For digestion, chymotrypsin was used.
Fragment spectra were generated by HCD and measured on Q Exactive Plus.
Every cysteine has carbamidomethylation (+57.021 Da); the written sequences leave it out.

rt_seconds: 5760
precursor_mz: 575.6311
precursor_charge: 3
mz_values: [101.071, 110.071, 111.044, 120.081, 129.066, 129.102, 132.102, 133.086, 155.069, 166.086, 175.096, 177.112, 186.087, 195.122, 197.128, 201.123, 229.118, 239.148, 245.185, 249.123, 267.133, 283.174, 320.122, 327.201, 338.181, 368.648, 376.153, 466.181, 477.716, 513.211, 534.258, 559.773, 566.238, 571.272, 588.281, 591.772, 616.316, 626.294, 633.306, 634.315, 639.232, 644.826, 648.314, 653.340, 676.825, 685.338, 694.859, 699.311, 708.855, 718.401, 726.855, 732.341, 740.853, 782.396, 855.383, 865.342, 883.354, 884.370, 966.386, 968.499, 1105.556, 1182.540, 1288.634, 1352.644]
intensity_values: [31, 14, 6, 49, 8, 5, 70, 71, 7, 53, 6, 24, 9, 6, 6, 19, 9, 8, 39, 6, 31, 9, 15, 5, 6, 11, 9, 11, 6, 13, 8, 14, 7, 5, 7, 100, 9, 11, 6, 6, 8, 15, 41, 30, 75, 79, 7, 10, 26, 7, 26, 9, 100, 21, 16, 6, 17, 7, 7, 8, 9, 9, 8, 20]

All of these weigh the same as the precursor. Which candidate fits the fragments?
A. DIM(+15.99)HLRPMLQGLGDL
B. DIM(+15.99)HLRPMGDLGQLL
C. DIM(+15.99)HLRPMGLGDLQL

Option B.

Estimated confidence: confident
Assignments: 132.10 = y1 | 245.19 = y2 | 229.12 = b2 | 376.15 = b3 | 513.21 = b4 | 626.29 = b5 | 782.40 = b6 | 534.26 = b9^2+ | 1182.54 = b10 | 591.77 = b10^2+ | 648.31 = b11^2+ | 1352.64 = b12 | 676.83 = b12^2+ | 740.85 = b13^2+ | 718.40 = b6-CH4SO | 732.34 = b13-NH3^2+ | 201.12 = a2 | 186.09 = int. GQ | 101.07 = immonium Q | 110.07 = immonium H